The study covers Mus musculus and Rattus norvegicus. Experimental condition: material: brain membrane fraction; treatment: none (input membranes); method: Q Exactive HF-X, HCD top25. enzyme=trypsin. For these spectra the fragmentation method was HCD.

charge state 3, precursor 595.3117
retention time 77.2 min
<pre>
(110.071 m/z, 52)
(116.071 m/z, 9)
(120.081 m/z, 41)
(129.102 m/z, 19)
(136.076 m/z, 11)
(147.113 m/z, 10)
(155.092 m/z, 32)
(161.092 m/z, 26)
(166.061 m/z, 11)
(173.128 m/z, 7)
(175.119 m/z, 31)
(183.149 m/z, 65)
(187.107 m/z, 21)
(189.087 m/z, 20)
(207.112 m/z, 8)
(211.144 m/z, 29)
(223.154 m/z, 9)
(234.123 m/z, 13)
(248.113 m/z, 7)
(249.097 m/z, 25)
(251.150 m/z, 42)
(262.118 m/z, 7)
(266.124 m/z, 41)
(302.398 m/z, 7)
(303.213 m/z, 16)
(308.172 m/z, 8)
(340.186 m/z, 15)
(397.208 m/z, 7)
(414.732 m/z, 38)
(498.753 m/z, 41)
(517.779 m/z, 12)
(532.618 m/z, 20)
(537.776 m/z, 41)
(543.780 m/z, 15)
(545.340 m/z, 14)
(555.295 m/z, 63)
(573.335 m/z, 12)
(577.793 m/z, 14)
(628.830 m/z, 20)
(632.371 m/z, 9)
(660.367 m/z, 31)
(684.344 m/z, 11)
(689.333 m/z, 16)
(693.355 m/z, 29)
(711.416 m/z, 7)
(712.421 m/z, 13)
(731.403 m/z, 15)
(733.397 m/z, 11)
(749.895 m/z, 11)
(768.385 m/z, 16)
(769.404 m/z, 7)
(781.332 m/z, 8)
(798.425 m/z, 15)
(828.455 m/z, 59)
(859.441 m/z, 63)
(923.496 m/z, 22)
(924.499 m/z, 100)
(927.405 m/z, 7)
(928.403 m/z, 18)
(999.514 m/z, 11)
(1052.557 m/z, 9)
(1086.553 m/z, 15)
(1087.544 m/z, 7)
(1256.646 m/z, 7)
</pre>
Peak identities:
175.12 y1
303.21 y2
545.34 y4
660.37 y5
731.40 y6
828.46 y7
414.73 y7^2
999.51 y9
1086.55 y10
543.78 y10^2
1256.65 y12
628.83 y12^2
693.36 y13^2
749.90 y14^2
798.43 y15^2
532.62 y15^3
189.09 b2
684.34 y13-H2O^2
161.09 a2
340.19 internal-PIE
397.21 internal-PIEG
1087.54 y10 M+1
Interpretation: TSPIEGLSGNPADLEKR
P(correct): 99%
Other contenders: n/a
Formula: C75H126N22O28
Error: +1.2 ppm
Intensity explained: 31%
Bond coverage: 12 of 16
Protein's organism: Mus musculus
Order not fixed by the main ion series: T1-S2, G6-L7, G9-N10, L14-E15